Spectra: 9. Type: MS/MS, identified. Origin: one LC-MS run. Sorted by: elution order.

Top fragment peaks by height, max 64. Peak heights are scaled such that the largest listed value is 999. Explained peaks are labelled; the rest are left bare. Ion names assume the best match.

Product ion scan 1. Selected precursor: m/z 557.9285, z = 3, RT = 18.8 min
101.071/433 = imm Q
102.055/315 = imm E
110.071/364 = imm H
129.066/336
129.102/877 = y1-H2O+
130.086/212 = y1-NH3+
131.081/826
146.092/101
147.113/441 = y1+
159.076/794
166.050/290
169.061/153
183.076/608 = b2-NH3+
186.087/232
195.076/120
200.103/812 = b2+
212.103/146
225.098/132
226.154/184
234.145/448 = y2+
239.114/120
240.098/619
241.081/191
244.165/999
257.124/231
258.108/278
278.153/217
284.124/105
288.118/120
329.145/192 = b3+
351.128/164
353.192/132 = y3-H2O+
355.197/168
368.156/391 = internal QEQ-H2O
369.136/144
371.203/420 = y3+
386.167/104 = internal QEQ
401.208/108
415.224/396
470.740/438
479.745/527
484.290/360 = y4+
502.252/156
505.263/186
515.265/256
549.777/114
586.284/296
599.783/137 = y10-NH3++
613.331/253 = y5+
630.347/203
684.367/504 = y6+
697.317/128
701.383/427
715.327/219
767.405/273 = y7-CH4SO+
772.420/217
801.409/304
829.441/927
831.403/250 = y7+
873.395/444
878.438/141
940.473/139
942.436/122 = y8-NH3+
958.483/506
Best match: AQEQQQQM[+15.9949]AELHSK
Certainty: 0.99
Calculated monoisotopic mass: 1670.7682 Da | Intensity explained: 37% | Protein match: Ribosome-binding protein 1 (RRBP1, Q9P2E9)

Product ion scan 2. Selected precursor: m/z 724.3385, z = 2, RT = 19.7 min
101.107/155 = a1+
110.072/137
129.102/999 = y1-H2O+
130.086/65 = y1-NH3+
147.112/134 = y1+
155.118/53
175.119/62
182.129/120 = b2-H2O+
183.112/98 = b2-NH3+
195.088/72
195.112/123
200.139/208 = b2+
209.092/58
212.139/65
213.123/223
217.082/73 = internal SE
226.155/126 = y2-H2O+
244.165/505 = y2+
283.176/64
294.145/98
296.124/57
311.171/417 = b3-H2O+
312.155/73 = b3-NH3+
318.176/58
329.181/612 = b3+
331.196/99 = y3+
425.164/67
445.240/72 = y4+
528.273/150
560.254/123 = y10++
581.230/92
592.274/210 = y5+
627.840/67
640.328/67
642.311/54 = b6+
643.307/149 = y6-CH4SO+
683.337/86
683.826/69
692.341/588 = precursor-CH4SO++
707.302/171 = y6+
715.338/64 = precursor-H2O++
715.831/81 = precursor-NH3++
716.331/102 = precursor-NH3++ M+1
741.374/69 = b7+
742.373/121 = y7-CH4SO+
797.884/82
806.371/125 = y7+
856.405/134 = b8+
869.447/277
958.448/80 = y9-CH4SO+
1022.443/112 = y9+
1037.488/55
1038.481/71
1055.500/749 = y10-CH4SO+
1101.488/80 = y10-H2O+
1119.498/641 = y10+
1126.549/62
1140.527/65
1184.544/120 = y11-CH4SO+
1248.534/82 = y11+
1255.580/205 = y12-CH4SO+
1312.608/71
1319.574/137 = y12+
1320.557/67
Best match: KAEPSEVDM[+15.9949]NSPK
Certainty: 0.99
Calculated monoisotopic mass: 1446.6661 Da | Intensity explained: 77% | Protein match: Nucleolar RNA helicase 2 (DDX21, Q9NR30)

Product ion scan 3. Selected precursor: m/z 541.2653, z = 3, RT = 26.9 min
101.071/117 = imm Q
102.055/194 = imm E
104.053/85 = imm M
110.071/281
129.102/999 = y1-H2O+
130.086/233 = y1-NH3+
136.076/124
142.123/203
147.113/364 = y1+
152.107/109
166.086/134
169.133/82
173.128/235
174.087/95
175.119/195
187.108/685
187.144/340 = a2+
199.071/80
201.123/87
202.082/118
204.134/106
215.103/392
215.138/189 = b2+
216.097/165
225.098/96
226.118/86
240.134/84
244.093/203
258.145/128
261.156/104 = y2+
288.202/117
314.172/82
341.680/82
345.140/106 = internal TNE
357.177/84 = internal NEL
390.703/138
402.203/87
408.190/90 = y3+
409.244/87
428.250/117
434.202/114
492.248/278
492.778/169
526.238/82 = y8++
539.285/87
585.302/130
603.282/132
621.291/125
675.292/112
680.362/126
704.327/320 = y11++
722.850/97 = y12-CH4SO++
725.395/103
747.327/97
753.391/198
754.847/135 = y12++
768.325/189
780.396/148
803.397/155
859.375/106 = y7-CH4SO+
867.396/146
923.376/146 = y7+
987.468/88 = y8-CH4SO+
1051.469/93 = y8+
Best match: LTNELKEEQEM[+15.9949]NK
Certainty: 0.99
Calculated monoisotopic mass: 1620.7665 Da | Intensity explained: 37% | Protein match: BRCA1-associated protein (BRAP, Q7Z569)

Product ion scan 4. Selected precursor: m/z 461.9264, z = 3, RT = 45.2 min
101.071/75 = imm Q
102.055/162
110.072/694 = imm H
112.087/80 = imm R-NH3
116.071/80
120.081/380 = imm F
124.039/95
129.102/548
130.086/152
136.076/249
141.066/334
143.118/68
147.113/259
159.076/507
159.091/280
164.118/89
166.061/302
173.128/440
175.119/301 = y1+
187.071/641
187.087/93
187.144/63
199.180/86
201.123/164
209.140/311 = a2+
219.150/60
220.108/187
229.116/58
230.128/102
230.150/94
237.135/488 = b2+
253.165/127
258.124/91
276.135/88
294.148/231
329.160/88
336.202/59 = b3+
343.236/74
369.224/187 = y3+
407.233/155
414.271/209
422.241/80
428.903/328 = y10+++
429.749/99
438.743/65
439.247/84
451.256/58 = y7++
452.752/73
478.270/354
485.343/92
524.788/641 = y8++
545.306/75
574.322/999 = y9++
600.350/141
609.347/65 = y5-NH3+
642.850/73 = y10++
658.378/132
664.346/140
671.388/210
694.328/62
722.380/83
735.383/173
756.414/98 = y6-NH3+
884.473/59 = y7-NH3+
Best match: VHVFQFTRPPR
Certainty: 0.99
Calculated monoisotopic mass: 1382.7571 Da | Intensity explained: 38% | Protein match: Ectonucleoside triphosphate diphosphohydrolase 6 (ENTPD6, O75354)

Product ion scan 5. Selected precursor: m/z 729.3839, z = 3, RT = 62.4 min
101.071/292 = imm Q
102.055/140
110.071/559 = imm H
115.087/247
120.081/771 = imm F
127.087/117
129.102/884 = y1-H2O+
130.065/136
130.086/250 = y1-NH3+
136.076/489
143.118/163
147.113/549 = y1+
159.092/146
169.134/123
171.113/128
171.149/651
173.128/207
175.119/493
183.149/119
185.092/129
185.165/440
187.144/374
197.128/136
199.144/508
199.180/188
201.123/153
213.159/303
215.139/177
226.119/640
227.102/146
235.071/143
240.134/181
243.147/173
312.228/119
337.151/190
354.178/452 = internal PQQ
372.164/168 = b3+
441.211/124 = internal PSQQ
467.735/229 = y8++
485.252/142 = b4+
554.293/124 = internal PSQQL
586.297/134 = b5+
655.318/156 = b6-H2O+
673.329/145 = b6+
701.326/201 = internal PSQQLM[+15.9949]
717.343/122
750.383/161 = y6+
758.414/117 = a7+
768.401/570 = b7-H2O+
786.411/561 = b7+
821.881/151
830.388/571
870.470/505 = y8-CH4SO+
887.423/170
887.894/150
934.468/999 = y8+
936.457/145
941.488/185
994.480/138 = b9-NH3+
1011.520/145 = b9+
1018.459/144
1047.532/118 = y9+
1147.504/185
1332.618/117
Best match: FSHLTSLPQQLPSQQLM[+15.9949]SK
Certainty: 0.99
Calculated monoisotopic mass: 2185.1201 Da | Intensity explained: 48% | Protein match: La-related protein 1 (LARP1, Q6PKG0)

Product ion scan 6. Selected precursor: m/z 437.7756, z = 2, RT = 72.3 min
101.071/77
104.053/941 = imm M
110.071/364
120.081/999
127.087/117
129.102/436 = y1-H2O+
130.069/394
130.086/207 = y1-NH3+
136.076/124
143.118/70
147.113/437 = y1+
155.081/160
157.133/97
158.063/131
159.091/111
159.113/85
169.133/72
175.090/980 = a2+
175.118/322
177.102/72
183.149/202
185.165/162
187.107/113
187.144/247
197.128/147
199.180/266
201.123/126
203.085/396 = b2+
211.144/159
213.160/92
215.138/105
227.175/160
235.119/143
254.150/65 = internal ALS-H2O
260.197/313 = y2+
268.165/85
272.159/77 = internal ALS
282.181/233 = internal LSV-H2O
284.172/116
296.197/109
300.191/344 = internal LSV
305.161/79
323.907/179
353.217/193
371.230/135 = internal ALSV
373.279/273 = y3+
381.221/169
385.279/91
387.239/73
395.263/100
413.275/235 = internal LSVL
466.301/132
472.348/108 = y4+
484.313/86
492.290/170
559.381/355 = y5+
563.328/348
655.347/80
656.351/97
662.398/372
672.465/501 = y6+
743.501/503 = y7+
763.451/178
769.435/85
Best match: MALSVLLK
Certainty: 0.99
Calculated monoisotopic mass: 873.5358 Da | Intensity explained: 45% | Protein match: Protein MON2 homolog (MON2, Q7Z3U7)

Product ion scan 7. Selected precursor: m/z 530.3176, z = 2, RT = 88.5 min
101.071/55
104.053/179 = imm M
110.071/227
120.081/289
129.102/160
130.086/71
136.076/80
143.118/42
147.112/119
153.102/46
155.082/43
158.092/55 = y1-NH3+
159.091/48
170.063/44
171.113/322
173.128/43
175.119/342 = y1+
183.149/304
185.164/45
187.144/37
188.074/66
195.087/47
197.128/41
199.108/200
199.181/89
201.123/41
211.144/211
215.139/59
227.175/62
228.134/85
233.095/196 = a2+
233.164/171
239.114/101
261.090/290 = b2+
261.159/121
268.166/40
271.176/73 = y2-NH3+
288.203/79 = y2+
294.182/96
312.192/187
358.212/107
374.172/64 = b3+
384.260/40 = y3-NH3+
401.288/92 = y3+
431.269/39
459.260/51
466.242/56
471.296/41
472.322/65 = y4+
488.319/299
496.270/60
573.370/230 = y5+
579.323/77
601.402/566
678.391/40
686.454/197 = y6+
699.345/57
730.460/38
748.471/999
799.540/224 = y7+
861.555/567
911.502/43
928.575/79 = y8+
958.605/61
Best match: MELLTALLR
Certainty: 0.99
Calculated monoisotopic mass: 1058.6158 Da | Intensity explained: 25% | Protein match: AP-4 complex subunit beta-1 (AP4B1, Q9Y6B7)
Probable co-eluting peptide: TPLFISLLR (2+), giving 199.108: b2+; 312.192: b3+; 459.260: b4+; 488.319: y4+; 601.402: y5+; 748.471: y6+; 861.555: y7+; 958.605: y8+

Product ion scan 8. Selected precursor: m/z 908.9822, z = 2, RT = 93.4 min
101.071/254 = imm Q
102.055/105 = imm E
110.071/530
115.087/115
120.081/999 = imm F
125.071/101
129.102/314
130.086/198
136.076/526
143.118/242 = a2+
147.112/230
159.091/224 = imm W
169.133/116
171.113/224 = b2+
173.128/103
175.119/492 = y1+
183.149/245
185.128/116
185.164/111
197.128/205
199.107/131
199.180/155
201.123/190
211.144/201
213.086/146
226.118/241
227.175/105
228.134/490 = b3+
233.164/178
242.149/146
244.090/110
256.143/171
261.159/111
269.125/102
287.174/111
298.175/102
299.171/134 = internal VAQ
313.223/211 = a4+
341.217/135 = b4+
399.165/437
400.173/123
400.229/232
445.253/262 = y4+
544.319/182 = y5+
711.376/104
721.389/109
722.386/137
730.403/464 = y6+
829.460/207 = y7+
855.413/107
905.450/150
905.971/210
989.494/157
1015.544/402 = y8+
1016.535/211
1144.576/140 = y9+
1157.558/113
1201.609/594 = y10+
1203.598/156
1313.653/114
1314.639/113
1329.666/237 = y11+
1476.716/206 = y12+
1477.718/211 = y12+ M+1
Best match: GLGLFQGEWVWVAQAR
Certainty: 0.99
Calculated monoisotopic mass: 1815.9420 Da | Intensity explained: 46% | Protein match: Peroxisomal ATPase PEX6 (PEX6, Q13608)

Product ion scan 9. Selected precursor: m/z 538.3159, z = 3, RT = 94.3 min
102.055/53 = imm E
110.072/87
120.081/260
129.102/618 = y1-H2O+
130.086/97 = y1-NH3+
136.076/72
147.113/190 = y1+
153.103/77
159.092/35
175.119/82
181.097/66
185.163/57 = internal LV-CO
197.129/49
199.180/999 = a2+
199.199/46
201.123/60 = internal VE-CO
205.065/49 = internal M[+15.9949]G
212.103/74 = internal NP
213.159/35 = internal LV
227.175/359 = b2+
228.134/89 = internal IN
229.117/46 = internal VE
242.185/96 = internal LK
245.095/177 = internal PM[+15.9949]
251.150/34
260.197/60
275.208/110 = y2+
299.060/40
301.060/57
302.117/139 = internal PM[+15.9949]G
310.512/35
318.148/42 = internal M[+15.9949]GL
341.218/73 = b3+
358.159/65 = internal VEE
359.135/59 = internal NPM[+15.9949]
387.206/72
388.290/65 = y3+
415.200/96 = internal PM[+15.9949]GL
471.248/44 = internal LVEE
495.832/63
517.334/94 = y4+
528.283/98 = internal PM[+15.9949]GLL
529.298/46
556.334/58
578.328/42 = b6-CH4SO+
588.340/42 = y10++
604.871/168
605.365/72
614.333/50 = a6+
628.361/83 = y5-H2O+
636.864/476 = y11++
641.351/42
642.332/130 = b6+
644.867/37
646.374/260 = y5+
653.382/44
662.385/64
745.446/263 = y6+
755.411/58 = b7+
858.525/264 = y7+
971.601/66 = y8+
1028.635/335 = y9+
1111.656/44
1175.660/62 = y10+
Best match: IINPM[+15.9949]GLLVEELKK
Certainty: 0.99
Calculated monoisotopic mass: 1611.9270 Da | Intensity explained: 78% | Protein match: Large ribosomal subunit protein mL44 (MRPL44, Q9H9J2)

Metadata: The sample material stems from Homo sapiens. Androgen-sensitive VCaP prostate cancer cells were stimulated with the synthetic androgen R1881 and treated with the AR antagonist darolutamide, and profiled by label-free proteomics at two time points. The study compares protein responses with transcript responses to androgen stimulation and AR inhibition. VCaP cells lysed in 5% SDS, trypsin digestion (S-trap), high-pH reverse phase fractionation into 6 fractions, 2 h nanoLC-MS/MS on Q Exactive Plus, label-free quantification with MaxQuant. Sample conditions: strain: VCaP; material: prostate cancer cell line. For digestion, trypsin was used. Spectra from Q Exactive Plus, fragmentation method HCD.